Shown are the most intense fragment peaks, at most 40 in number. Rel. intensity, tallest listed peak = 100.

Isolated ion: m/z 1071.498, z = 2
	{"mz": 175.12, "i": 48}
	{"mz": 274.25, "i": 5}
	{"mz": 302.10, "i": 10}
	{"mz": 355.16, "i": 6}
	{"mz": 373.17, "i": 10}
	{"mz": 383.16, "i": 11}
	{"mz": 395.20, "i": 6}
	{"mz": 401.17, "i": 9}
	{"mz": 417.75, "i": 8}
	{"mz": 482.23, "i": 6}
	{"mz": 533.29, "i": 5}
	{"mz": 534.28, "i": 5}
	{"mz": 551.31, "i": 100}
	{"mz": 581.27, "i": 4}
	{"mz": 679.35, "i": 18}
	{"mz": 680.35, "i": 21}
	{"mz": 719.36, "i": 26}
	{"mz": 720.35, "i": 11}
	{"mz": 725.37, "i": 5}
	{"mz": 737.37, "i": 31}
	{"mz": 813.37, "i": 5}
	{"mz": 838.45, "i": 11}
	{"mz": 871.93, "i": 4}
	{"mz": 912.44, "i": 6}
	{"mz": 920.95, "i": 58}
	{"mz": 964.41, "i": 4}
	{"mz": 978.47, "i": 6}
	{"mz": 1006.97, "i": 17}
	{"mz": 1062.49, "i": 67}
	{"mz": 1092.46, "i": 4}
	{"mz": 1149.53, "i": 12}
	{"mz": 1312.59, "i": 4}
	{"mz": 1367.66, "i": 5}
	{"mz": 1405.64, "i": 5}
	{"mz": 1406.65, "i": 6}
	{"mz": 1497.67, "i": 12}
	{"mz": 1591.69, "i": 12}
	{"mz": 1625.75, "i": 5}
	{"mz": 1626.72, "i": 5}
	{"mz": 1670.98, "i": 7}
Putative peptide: EGDVVQGQYSLNDADGYRR - high, 90%
Mods: none; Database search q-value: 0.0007; From protein: RE04513p (Ccp84Ag, Q8MRD2); Protein positions: 79-97; Species: Drosophila melanogaster; Measured neutral mass: 2140.981 Da; Stretches of unproven order: V5-Q8, Y9-D13, A14-D15, G16-R18
Marked peaks: 175.12 [y1] | 302.10 [b3] | 373.17 [a4] | 383.16 [b4-H2O] | 401.17 [b4] | 482.23 [b5-H2O] | 533.29 [y4-H2O] | 534.28 [y4-NH3] | 551.31 [y4] | 719.36 [y6-H2O] | 720.35 [y6-NH3] | 737.37 [y6] | 813.37 [b8] | 912.44 [y16-NH3(2+)] | 920.95 [y16(2+)] | 978.47 [y17(2+)] | 1006.97 [y18(2+)] | 1062.49 [parent-H2O(2+)] | 1149.53 [y10-NH3] | 1312.59 [y11-NH3] | 1405.64 [b13] | 1406.65 [b13 isotope] | 1497.67 [y13-NH3] | 1591.69 [b15] | 1625.75 [y14-NH3]

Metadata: Sample origin: Drosophila melanogaster. Recorded for this sample: material: flight muscle. Proteins were proteolysed with trypsin. Peptides were fragmented with HCD and the spectra were recorded on Q Exactive HF.